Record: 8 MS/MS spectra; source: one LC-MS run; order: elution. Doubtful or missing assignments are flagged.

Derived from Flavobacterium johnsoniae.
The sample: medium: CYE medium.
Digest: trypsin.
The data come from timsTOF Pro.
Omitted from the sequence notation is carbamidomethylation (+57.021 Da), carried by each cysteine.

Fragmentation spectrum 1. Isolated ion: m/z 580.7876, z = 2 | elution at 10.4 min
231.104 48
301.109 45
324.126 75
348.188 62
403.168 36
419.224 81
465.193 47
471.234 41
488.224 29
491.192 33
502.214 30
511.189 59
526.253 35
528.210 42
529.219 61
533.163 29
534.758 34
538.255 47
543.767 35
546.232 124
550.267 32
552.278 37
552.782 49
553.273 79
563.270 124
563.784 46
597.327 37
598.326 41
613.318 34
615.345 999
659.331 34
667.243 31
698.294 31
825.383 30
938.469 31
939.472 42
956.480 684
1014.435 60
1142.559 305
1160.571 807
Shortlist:
1. GFGS[-18.0106]SQPVASNK	long shot, 20%
2. GFGSS[-18.0106]QPVASNK	long shot, 20%
Too few site-determining ions to place the modification firmly.
Identified fragments, taking the likeliest candidate: 348.188 y3, 419.224 y4, 543.767 y11-NH3++, 546.232 b6, 552.278 y11++, 552.782 y11++ isotope, 615.345 y6, 938.469 y10-H2O, 956.480 y10, 1160.571 parent

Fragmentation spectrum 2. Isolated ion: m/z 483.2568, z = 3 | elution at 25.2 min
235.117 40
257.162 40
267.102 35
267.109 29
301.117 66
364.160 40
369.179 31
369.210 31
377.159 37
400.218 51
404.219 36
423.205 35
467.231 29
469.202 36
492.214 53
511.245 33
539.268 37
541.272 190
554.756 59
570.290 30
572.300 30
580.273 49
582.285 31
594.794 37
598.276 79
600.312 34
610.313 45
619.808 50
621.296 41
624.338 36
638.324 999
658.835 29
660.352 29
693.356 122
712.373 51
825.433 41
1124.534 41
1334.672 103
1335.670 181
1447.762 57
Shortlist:
1. IPLN[+0.9840]GQSVPHEQK	very likely, 90%
2. IPLNGQ[+0.9840]SVPHEQK	long shot, 10%
Too few site-determining ions to place the modification firmly.
Matched intensity: 62%; Bond coverage: 6 of 12
Identified fragments, taking the likeliest candidate: 257.162 y2-H2O, 267.109 int. HE, 301.117 int. N[+0.9840]GQ, 364.160 int. PHE, 404.219 y3, 541.272 y4, 610.313 y11-H2O++, 621.296 y5-NH3, 624.338 b6, 638.324 y5, 658.835 y12-H2O++, 693.356 b7-H2O, 1124.534 y10, 1334.672 y12, 1447.762 parent

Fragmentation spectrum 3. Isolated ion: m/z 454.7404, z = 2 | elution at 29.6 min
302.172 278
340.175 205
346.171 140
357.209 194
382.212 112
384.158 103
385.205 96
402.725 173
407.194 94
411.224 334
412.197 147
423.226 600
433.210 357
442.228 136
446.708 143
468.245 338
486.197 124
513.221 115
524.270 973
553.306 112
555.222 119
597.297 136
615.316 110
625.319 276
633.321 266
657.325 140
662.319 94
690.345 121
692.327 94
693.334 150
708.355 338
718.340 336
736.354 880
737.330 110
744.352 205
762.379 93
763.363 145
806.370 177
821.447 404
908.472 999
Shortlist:
1. SLT[-18.0106]TTFEK	very likely, 85%
2. SLTT[-18.0106]TFEK	long shot, 5%
Too few site-determining ions to place the modification firmly.
Matched intensity: 57%; Bond coverage: 7 of 7
Identified fragments, taking the likeliest candidate: 346.171 y6-NH3++, 385.205 b4, 411.224 y7++, 423.226 y3, 433.210 int. T[-18.0106]TTF, 468.245 b5-H2O, 524.270 y4, 615.316 b6-H2O, 625.319 y5, 633.321 b6, 690.345 y6-H2O, 708.355 y6, 744.352 b7-H2O, 762.379 b7, 821.447 y7, 908.472 parent

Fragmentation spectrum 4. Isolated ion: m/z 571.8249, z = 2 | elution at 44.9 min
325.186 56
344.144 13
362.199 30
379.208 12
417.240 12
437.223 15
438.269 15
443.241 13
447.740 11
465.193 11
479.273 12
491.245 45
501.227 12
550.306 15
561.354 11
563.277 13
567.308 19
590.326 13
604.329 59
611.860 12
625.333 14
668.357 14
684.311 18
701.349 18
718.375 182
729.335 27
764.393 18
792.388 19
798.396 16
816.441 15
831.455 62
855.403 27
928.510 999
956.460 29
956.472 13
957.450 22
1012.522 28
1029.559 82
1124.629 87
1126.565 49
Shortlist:
1. LTPLNIETNK	near certain, 99%
Matched intensity: 74%; Bond coverage: 7 of 9
Identified fragments: 325.186 int. PLN, 362.199 y3, 438.269 int. PLNI, 491.245 y4, 604.329 y5, 668.357 int. PLNIET, 701.349 y6-NH3, 718.375 y6, 831.455 y7, 928.510 y8, 1012.522 y9-NH3, 1029.559 y9

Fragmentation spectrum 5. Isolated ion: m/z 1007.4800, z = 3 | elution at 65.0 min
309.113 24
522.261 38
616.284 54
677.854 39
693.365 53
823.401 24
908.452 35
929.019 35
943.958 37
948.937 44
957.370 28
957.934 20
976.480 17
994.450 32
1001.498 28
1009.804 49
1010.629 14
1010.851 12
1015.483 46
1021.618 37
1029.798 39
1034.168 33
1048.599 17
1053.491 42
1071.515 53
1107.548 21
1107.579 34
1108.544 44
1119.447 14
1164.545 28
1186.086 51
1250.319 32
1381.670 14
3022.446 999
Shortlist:
1. YGSLTEPNIKYNPDTGYLN[+0.9840]GEQYNIR	toss-up, 45%
2. YGSLTEPN[+0.9840]IKYNPDTGYLNGEQYNIR	long shot, 5%
Too few site-determining ions to place the modification firmly.
Identified fragments, taking the likeliest candidate: 522.261 b5, 693.365 y5, 948.937 b17-NH3++, 994.450 y8, 1001.498 parent-H2O+++, 1071.515 b19++, 1107.548 y9, 1164.545 b21++

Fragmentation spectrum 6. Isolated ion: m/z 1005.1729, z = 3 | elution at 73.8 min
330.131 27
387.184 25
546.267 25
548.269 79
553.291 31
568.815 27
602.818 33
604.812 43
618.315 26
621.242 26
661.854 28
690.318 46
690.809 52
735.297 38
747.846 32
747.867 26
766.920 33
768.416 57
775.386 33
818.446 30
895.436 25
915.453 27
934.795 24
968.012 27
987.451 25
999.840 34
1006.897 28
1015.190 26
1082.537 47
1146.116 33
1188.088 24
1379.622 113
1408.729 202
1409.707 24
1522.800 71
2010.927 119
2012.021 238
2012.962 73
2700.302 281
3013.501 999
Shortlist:
1. LTVPGNHFVVASGELIN[+0.9840]GQEVFSADHFK	long shot, 35%
2. LTVPGN[+0.9840]HFVVASGELINGQEVFSADHFK	long shot, 15%
3. LTVPGNHFVVASGELINGQ[+0.9840]EVFSADHFK	long shot, 5%
Too few site-determining ions to place the modification firmly.
Identified fragments, taking the likeliest candidate: 546.267 y4, 602.818 b12-H2O++, 690.318 y12++, 968.012 b19++, 1379.622 y12, 1408.729 b14, 2700.302 y25, 3013.501 parent

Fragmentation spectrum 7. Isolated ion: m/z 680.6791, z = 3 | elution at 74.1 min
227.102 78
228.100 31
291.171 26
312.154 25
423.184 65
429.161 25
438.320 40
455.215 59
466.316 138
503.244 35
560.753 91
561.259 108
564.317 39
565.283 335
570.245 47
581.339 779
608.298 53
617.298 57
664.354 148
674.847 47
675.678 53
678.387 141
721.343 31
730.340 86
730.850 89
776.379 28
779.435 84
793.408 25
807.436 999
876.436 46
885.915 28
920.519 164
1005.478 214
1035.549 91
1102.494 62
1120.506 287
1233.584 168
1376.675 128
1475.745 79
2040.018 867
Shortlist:
1. RLPVDPEIDET[-18.0106]EVFWGR	likely, 80%
2. RLPVDPEIDE[-18.0106]TEVFWGR	long shot, 5%
Too few site-determining ions to place the modification firmly.
Identified fragments, taking the likeliest candidate: 227.102 int. PE, 291.171 b5++, 312.154 int. PVD, 438.320 a4, 455.215 int. DPEI, 466.316 b4, 503.244 y8++, 560.753 y9++, 561.259 y9++ isotope, 564.317 b5-NH3, 565.283 y4, 581.339 b5, 608.298 y10-H2O++, 617.298 y10++, 664.354 y5, 678.387 b6, 721.343 y12-H2O++, 730.340 y12++, 776.379 y6-NH3, 779.435 a7, 793.408 y6, 807.436 b7, 876.436 y7, 885.915 y15++, 920.519 b8, 1005.478 y8, 1035.549 b9, 1102.494 y9-H2O, 1120.506 y9, 1233.584 y10, 1376.675 b12, 1475.745 b13, 2040.018 parent

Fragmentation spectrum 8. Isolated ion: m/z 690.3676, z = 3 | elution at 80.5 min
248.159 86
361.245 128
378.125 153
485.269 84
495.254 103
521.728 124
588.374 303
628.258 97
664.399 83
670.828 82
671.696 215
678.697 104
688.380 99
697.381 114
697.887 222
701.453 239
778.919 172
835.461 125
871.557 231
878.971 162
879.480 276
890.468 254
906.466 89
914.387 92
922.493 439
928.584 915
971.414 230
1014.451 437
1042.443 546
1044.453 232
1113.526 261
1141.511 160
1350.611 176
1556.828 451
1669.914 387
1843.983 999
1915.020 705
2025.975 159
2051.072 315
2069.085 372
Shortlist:
1. GPASSLYGSEAVGGLINIITK + a sodium ion in place of a proton (+21.982 Da) (site open)	very likely, 90%
Identified fragments: 248.159 y2, 361.245 y3, 495.254 b6-H2O, 588.374 y5, 688.380 y14-H2O++, 697.381 y14++, 701.453 y6, 778.919 y15++, 835.461 y16++, 871.557 y8, 878.971 y17++, 879.480 y17++ isotope, 922.493 y18++, 928.584 y9, 971.414 b10, 1014.451 a11, 1042.443 b11, 1113.526 a12, 1141.511 b12, 1350.611 b15-H2O, 1556.828 y15, 1669.914 y16, 1843.983 y18, 1915.020 y19, 2069.085 parent